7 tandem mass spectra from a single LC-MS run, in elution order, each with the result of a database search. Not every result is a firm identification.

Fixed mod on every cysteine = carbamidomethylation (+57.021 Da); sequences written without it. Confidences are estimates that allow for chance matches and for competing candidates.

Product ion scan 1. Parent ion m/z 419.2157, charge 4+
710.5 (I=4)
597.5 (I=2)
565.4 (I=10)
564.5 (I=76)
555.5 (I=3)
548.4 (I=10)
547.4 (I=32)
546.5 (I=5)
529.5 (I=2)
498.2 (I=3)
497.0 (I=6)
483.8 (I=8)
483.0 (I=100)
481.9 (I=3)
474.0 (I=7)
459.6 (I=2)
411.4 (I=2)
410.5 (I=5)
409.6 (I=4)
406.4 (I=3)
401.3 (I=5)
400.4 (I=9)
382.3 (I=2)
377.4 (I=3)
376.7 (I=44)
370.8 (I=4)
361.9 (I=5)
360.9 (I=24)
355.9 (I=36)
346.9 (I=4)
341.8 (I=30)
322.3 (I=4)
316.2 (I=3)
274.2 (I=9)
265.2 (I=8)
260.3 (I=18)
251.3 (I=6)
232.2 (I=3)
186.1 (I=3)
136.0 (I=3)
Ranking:
1. GKITFYEDRGFQGR - 99%
Chemical formula: C75H112N22O22
Precursor error: +0.9 ppm
Cleavages seen: 6 of 13
Labelled peaks:
710.5 (I=4) [b6]
597.5 (I=2) [?]
565.4 (I=10) [?]
564.5 (I=76) [y5 or y9++]
555.5 (I=3) [?]
548.4 (I=10) [b5 isotope]
547.4 (I=32) [b5]
546.5 (I=5) [?]
529.5 (I=2) [b5-H2O]
498.2 (I=3) [?]
497.0 (I=6) [?]
483.8 (I=8) [?]
483.0 (I=100) [y8++]
481.9 (I=3) [?]
474.0 (I=7) [?]
459.6 (I=2) [?]
411.4 (I=2) [?]
410.5 (I=5) [?]
409.6 (I=4) [?]
406.4 (I=3) [?]
401.3 (I=5) [?]
400.4 (I=9) [b4]
382.3 (I=2) [b4-H2O]
377.4 (I=3) [?]
376.7 (I=44) [y9+++]
370.8 (I=4) [?]
361.9 (I=5) [?]
360.9 (I=24) [y6++]
355.9 (I=36) [b6++]
346.9 (I=4) [?]
341.8 (I=30) [?]
322.3 (I=4) [?]
316.2 (I=3) [?]
274.2 (I=9) [b5++]
265.2 (I=8) [b5-H2O++]
260.3 (I=18) [?]
251.3 (I=6) [?]
232.2 (I=3) [y2]
186.1 (I=3) [b2]
136.0 (I=3) [?]

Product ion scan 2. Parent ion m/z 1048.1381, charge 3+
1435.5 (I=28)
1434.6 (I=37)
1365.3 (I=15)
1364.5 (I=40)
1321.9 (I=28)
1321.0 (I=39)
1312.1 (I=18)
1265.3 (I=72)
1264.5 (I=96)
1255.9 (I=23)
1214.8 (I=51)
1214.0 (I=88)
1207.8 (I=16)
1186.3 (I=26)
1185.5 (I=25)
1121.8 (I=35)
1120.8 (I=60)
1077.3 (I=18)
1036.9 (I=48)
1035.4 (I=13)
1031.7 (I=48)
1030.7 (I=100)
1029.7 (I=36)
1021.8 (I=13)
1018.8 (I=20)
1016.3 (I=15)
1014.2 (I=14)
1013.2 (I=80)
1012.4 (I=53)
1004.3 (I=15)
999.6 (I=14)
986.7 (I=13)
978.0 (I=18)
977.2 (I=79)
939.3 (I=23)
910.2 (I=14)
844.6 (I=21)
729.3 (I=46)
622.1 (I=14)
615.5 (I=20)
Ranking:
1. VDNSSLTGESEPQTRSPDCTHDNPLETR - 90%
Chemical formula: C125H200N40O53S
Precursor error: +0.6 ppm
Cleavages seen: 13 of 27
Protein: Sodium/potassium-transporting ATPase subunit alpha-3 (Atp1a3, Q6PIC6)
Taxon: Mus musculus
Labelled peaks:
1435.5 (I=28) [?]
1434.6 (I=37) [b26++]
1365.3 (I=15) [?]
1364.5 (I=40) [y24++]
1321.9 (I=28) [?]
1321.0 (I=39) [y23++]
1312.1 (I=18) [?]
1265.3 (I=72) [?]
1264.5 (I=96) [y22++ or b23++]
1255.9 (I=23) [?]
1214.8 (I=51) [?]
1214.0 (I=88) [y21++]
1207.8 (I=16) [b22++]
1186.3 (I=26) [?]
1185.5 (I=25) [y20++]
1121.8 (I=35) [?]
1120.8 (I=60) [y19++]
1077.3 (I=18) [y18++]
1036.9 (I=48) [?]
1035.4 (I=13) [?]
1031.7 (I=48) [?]
1030.7 (I=100) [?]
1029.7 (I=36) [?]
1021.8 (I=13) [?]
1018.8 (I=20) [?]
1016.3 (I=15) [?]
1014.2 (I=14) [?]
1013.2 (I=80) [?]
1012.4 (I=53) [y17++]
1004.3 (I=15) [?]
999.6 (I=14) [?]
986.7 (I=13) [?]
978.0 (I=18) [?]
977.2 (I=79) [y26+++]
939.3 (I=23) [?]
910.2 (I=14) [?]
844.6 (I=21) [y7]
729.3 (I=46) [y6]
622.1 (I=14) [y10++]
615.5 (I=20) [y5]

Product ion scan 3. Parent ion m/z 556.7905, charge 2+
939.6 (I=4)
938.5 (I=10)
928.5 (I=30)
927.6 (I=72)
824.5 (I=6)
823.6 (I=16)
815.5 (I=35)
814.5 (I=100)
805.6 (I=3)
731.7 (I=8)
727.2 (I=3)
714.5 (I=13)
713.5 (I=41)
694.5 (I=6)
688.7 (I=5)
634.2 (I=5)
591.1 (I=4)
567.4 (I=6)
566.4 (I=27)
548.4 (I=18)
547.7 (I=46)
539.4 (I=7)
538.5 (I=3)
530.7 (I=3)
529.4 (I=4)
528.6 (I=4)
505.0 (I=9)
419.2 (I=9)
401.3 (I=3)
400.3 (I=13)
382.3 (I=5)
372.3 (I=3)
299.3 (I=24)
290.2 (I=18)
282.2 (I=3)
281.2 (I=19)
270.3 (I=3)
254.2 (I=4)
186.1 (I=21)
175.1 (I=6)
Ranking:
1. GKITFFEDR - 99%
Chemical formula: C51H77N13O15
Precursor error: +0.2 ppm
Cleavages seen: 8 of 8
Labelled peaks:
939.6 (I=4) [b8 isotope]
938.5 (I=10) [b8]
928.5 (I=30) [y7 isotope]
927.6 (I=72) [y7]
824.5 (I=6) [b7 isotope]
823.6 (I=16) [b7]
815.5 (I=35) [y6 isotope]
814.5 (I=100) [y6]
805.6 (I=3) [b7-H2O]
731.7 (I=8) [?]
727.2 (I=3) [?]
714.5 (I=13) [y5 isotope]
713.5 (I=41) [y5]
694.5 (I=6) [b6]
688.7 (I=5) [?]
634.2 (I=5) [?]
591.1 (I=4) [?]
567.4 (I=6) [y4 isotope]
566.4 (I=27) [y4]
548.4 (I=18) [?]
547.7 (I=46) [parent-H2O++]
539.4 (I=7) [?]
538.5 (I=3) [?]
530.7 (I=3) [?]
529.4 (I=4) [b5-H2O]
528.6 (I=4) [y8++]
505.0 (I=9) [?]
419.2 (I=9) [y3]
401.3 (I=3) [?]
400.3 (I=13) [b4]
382.3 (I=5) [b4-H2O]
372.3 (I=3) [a4]
299.3 (I=24) [b3]
290.2 (I=18) [y2]
282.2 (I=3) [?]
281.2 (I=19) [b3-H2O]
270.3 (I=3) [?]
254.2 (I=4) [?]
186.1 (I=21) [b2]
175.1 (I=6) [y1]

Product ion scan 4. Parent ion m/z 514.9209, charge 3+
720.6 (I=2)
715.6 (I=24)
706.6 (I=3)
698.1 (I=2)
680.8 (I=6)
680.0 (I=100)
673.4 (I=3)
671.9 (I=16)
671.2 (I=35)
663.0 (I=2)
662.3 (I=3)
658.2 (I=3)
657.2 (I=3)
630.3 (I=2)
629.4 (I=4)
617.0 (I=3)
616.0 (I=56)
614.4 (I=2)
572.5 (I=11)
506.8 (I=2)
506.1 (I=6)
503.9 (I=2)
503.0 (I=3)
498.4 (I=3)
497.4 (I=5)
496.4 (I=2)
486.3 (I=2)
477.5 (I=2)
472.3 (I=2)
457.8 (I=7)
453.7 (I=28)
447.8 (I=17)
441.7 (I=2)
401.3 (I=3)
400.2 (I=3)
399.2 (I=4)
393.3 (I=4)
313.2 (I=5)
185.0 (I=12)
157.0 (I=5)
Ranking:
1. (-17.03)-QVTGEMTPPLHGHR - 45%
Labelled peaks:
720.6 (I=2) [?]
715.6 (I=24) [?]
706.6 (I=3) [?]
698.1 (I=2) [?]
680.8 (I=6) [?]
680.0 (I=100) [?]
673.4 (I=3) [?]
671.9 (I=16) [?]
671.2 (I=35) [?]
663.0 (I=2) [?]
662.3 (I=3) [?]
658.2 (I=3) [?]
657.2 (I=3) [?]
630.3 (I=2) [b6 isotope]
629.4 (I=4) [b6]
617.0 (I=3) [?]
616.0 (I=56) [y11++ or b12++]
614.4 (I=2) [?]
572.5 (I=11) [?]
506.8 (I=2) [?]
506.1 (I=6) [?]
503.9 (I=2) [?]
503.0 (I=3) [?]
498.4 (I=3) [?]
497.4 (I=5) [?]
496.4 (I=2) [?]
486.3 (I=2) [?]
477.5 (I=2) [?]
472.3 (I=2) [?]
457.8 (I=7) [y8++]
453.7 (I=28) [b9-H2O++]
447.8 (I=17) [?]
441.7 (I=2) [?]
401.3 (I=3) [?]
400.2 (I=3) [?]
399.2 (I=4) [?]
393.3 (I=4) [?]
313.2 (I=5) [?]
185.0 (I=12) [y3++ or b4++]
157.0 (I=5) [?]

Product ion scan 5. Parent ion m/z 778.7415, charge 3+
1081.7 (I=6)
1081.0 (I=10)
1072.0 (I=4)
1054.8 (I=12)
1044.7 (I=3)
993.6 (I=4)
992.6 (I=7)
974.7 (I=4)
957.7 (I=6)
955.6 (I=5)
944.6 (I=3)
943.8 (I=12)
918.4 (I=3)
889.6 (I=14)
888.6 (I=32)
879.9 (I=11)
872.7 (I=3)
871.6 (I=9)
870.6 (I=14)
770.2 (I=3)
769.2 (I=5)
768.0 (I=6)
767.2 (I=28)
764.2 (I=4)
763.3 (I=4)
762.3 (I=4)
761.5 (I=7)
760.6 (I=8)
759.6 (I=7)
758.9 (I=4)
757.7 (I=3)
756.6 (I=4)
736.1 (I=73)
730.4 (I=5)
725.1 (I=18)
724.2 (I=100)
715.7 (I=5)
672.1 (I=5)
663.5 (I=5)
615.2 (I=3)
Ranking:
1. EYRKPVDWGAASPAIQSFRR - 90%
Chemical formula: C105H160N32O29
Precursor error: -0.1 ppm
Cleavages seen: 5 of 19
Protein: Gamma-crystallin S (Crygs, O35486)
Taxon: Mus musculus
Labelled peaks:
1081.7 (I=6) [?]
1081.0 (I=10) [b19++]
1072.0 (I=4) [?]
1054.8 (I=12) [?]
1044.7 (I=3) [?]
993.6 (I=4) [?]
992.6 (I=7) [?]
974.7 (I=4) [?]
957.7 (I=6) [?]
955.6 (I=5) [?]
944.6 (I=3) [?]
943.8 (I=12) [y17++]
918.4 (I=3) [?]
889.6 (I=14) [b7 isotope]
888.6 (I=32) [b7]
879.9 (I=11) [y16++]
872.7 (I=3) [?]
871.6 (I=9) [?]
870.6 (I=14) [y16-H2O++ or b7-H2O]
770.2 (I=3) [?]
769.2 (I=5) [?]
768.0 (I=6) [?]
767.2 (I=28) [?]
764.2 (I=4) [?]
763.3 (I=4) [?]
762.3 (I=4) [?]
761.5 (I=7) [?]
760.6 (I=8) [?]
759.6 (I=7) [?]
758.9 (I=4) [?]
757.7 (I=3) [?]
756.6 (I=4) [?]
736.1 (I=73) [y19+++]
730.4 (I=5) [?]
725.1 (I=18) [?]
724.2 (I=100) [y13++]
715.7 (I=5) [?]
672.1 (I=5) [?]
663.5 (I=5) [?]
615.2 (I=3) [?]

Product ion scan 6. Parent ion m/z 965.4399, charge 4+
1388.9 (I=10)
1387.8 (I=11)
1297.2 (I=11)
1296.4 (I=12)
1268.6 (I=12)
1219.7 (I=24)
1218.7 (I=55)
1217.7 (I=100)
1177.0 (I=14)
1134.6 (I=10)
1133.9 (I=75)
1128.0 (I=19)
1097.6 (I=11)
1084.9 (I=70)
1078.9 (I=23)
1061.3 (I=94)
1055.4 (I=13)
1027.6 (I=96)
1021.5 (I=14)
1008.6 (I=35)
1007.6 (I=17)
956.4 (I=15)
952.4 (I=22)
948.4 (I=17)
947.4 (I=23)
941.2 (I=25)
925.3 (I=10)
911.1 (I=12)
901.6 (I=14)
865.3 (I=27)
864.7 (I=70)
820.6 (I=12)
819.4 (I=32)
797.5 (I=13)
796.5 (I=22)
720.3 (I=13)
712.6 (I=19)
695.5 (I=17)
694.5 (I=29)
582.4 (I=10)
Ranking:
1. MSLEFATGDSTQPNGGLSHTGTPKPPGVQMDQPCCR - 90%
Chemical formula: C159H252N48O56S4
Precursor error: +2.0 ppm
Cleavages seen: 6 of 35
Protein: Endophilin-A1 (Sh3gl2, Q62420)
Taxon: Mus musculus
Labelled peaks:
1388.9 (I=10) [?]
1387.8 (I=11) [?]
1297.2 (I=11) [?]
1296.4 (I=12) [y24++ or b26-H2O++]
1268.6 (I=12) [b12]
1219.7 (I=24) [?]
1218.7 (I=55) [?]
1217.7 (I=100) [?]
1177.0 (I=14) [?]
1134.6 (I=10) [?]
1133.9 (I=75) [y20++ or y32+++]
1128.0 (I=19) [?]
1097.6 (I=11) [?]
1084.9 (I=70) [y31+++]
1078.9 (I=23) [?]
1061.3 (I=94) [y30+++]
1055.4 (I=13) [?]
1027.6 (I=96) [y29+++]
1021.5 (I=14) [?]
1008.6 (I=35) [?]
1007.6 (I=17) [b20-H2O++]
956.4 (I=15) [?]
952.4 (I=22) [b9]
948.4 (I=17) [?]
947.4 (I=23) [?]
941.2 (I=25) [?]
925.3 (I=10) [?]
911.1 (I=12) [?]
901.6 (I=14) [?]
865.3 (I=27) [?]
864.7 (I=70) [y24+++]
820.6 (I=12) [b8-H2O isotope]
819.4 (I=32) [b8-H2O]
797.5 (I=13) [?]
796.5 (I=22) [?]
720.3 (I=13) [y5]
712.6 (I=19) [?]
695.5 (I=17) [?]
694.5 (I=29) [?]
582.4 (I=10) [?]

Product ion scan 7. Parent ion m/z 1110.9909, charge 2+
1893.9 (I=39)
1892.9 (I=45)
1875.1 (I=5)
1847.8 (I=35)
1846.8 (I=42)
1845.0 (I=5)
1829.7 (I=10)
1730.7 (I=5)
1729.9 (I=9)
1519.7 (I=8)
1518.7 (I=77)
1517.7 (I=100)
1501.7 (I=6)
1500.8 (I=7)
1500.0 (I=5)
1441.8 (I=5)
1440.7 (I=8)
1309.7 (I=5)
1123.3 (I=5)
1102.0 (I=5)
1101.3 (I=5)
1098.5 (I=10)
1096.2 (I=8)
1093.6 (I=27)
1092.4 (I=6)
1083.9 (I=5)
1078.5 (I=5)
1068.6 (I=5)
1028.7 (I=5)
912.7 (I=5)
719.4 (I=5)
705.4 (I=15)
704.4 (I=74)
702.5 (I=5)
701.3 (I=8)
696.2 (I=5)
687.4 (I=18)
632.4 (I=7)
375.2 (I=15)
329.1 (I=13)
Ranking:
1. RGDYPDYQQWMGFSDSIR - 90%
Chemical formula: C98H137N27O31S
Precursor error: -1.0 ppm
Cleavages seen: 7 of 17
Protein: Gamma-crystallin A (Cryga, P04345)
Taxon: Mus musculus
Labelled peaks:
1893.9 (I=39) [y15 isotope]
1892.9 (I=45) [y15]
1875.1 (I=5) [?]
1847.8 (I=35) [b15 isotope]
1846.8 (I=42) [b15]
1845.0 (I=5) [?]
1829.7 (I=10) [b15-NH3]
1730.7 (I=5) [y14 isotope]
1729.9 (I=9) [y14]
1519.7 (I=8) [?]
1518.7 (I=77) [y12 isotope]
1517.7 (I=100) [y12]
1501.7 (I=6) [y12-NH3 isotope]
1500.8 (I=7) [y12-NH3]
1500.0 (I=5) [?]
1441.8 (I=5) [b11 isotope]
1440.7 (I=8) [b11]
1309.7 (I=5) [b10]
1123.3 (I=5) [?]
1102.0 (I=5) [parent-H2O++]
1101.3 (I=5) [?]
1098.5 (I=10) [y9]
1096.2 (I=8) [?]
1093.6 (I=27) [?]
1092.4 (I=6) [?]
1083.9 (I=5) [?]
1078.5 (I=5) [?]
1068.6 (I=5) [?]
1028.7 (I=5) [?]
912.7 (I=5) [y8]
719.4 (I=5) [?]
705.4 (I=15) [b6 isotope]
704.4 (I=74) [b6]
702.5 (I=5) [?]
701.3 (I=8) [?]
696.2 (I=5) [?]
687.4 (I=18) [b6-NH3]
632.4 (I=7) [?]
375.2 (I=15) [y3]
329.1 (I=13) [b3]

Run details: This one is from Mus musculus. The protease here was trypsin. Mass spectrometer used: LTQ Orbitrap Velos. Low-resolution MS/MS; allow 0.5 m/z on fragment masses.